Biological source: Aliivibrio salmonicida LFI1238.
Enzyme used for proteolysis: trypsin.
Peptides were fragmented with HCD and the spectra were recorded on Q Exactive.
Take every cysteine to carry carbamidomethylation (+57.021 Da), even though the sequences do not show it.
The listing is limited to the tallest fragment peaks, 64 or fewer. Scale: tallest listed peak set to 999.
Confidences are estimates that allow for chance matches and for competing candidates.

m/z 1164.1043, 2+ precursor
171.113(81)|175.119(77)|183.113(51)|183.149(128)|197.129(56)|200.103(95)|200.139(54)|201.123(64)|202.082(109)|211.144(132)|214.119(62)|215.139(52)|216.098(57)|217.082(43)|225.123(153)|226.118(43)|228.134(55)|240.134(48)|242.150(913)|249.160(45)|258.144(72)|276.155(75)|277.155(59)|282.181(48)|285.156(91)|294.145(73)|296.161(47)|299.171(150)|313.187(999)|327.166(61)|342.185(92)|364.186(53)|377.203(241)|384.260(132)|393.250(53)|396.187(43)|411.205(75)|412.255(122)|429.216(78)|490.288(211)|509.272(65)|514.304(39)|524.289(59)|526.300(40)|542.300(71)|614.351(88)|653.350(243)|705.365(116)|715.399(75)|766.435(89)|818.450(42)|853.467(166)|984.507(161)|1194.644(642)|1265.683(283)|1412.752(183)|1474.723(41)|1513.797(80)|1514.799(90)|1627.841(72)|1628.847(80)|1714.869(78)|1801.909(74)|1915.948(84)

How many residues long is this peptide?
Residue count: 21.

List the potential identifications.
IQAVNSSNTFAPIMSLYLTEK
Estimated probability: 0.99
Other contenders: none close

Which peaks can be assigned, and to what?
AV internal at 171.113, SL-H2O internal at 183.113, PI-CO internal at 183.149, LT-H2O internal at 197.129, QA internal at 200.103, SL internal at 201.123, NS internal at 202.082, PI internal at 211.144, VN internal at 214.119, LT internal at 215.139, NT internal at 216.098, b2-NH3 at 225.123, b2 at 242.150, LY-CO internal at 249.160, y2-H2O at 258.144, y2 at 276.155, LY internal at 277.155, API internal at 282.181, AVN internal at 285.156, b3-NH3 at 296.161, QAV internal at 299.171, b3 at 313.187, PIM internal at 342.185, SLY internal at 364.186, y3 at 377.203, a4 at 384.260, b4 at 412.255, PIMS internal at 429.216, y4 at 490.288, b5-NH3 at 509.272, b5 at 526.300, PIMSL internal at 542.300, y5 at 653.350, PIMSLY internal at 705.365, y6 at 766.435, y7 at 853.467, y8 at 984.507, y10 at 1194.644, y11 at 1265.683, y12 at 1412.752, b14 at 1474.723, y13 at 1513.797, y13 13C at 1514.799, y14 at 1627.841, y14 13C at 1628.847, y15 at 1714.869, y16 at 1801.909, y17 at 1915.948

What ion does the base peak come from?
The peak at m/z 313.187 is b3: the first 3 residues (IQA), charge 1+.

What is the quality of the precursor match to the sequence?
Error in ppm: +2.6 (calculated m/z 1164.1012).